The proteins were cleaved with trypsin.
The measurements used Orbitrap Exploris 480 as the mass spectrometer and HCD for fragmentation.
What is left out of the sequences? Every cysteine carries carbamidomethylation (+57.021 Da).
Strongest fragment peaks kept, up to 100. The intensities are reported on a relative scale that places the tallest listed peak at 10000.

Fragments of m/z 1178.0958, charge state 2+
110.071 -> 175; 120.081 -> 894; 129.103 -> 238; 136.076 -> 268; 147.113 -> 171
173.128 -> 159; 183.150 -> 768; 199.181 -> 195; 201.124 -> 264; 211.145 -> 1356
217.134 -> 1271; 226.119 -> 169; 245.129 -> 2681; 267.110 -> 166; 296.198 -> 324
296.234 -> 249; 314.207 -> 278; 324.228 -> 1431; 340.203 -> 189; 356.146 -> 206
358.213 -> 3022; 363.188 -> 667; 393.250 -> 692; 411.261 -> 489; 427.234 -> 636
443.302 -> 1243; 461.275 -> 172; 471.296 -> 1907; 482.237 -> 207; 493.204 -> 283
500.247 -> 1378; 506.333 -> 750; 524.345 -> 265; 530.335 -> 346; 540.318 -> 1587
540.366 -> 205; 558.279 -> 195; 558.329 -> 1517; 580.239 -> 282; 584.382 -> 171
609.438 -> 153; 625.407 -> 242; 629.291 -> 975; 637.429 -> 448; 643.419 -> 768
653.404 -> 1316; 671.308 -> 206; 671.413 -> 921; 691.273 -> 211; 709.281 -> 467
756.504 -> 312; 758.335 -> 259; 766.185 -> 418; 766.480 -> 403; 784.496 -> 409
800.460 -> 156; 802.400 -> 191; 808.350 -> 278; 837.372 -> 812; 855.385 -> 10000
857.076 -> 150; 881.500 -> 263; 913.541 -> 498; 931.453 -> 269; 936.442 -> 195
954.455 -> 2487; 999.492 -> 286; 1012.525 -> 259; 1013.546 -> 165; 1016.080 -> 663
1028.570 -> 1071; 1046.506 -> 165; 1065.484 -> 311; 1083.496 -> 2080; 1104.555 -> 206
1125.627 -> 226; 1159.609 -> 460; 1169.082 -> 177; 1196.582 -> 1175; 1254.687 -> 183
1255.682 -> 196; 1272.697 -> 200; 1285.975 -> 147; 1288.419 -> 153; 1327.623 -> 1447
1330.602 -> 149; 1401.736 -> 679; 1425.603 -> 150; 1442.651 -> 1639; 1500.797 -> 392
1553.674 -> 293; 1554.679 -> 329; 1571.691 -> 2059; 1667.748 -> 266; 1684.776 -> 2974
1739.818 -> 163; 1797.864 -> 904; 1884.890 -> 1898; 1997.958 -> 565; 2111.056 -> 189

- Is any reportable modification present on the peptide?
  No, none to report.

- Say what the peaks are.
  147.11: y1 +K
363.19: y3 +SE
500.25: y4 +H
629.29: y5 +E
758.34: y6 +E
855.39: y7 +P
954.46: y8 +V
1083.50: y9 +E
1196.58: y10 +L
1327.62: y11 +M
1442.65: y12 +D
1571.69: y13 +E
1684.78: y14 +L
1797.86: y15 +I
1884.89: y16 +S
999.49: y17^2 +I
2111.06: y18 +I
1104.56: y19^2 +P
245.13: b2 +FP
358.21: b3 +I
471.30: b4 +I
558.33: b5 +S
671.41: b6 +I
784.50: b7 +L
913.54: b8 +E
1028.57: b9 +D
1159.61: b10 +M
1272.70: b11 +L
1401.74: b12 +E
1500.80: b13 +V
129.10: y1-H2O
482.24: y4-H2O
837.37: y7-H2O
936.44: y8-H2O
1065.48: y9-H2O
1553.67: y13-H2O
1667.75: y14-NH3
340.20: b3-H2O
540.32: b5-H2O
653.40: b6-H2O
766.48: b7-H2O
1254.69: b11-H2O
217.13: a2
443.30: a4
530.34: a5
643.42: a6
756.50: a7
1169.08: precursor-H2O^2
173.13: int(IS-CO)
183.15: int(PI-CO)
201.12: int(IS)
211.15: int(PI)
267.11: int(EH)
296.20: int(IIS-H2O)
314.21: int(IIS)
324.23: int(PII)
356.15: int(PEE)
411.26: int(PIIS)
493.20: int(PEEH)
524.35: int(PIISI)
580.24: int(PEEHS)
637.43: int(PIISIL)
709.28: int(PEEHSE)
110.07: imm H
120.08: imm F
1255.68: b11-H2O M+1
1554.68: y13-H2O M+1

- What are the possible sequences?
  FPIISILEDMLEVPEEHSEK 99%

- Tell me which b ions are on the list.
  b2, b3, b4, b5, b6, b7, b8, b9, b10, b11, b12 and b13.

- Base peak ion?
  The ion observed at m/z 855.385 is y7. It represents the last 7 residues (PEEHSEK), charge 1+.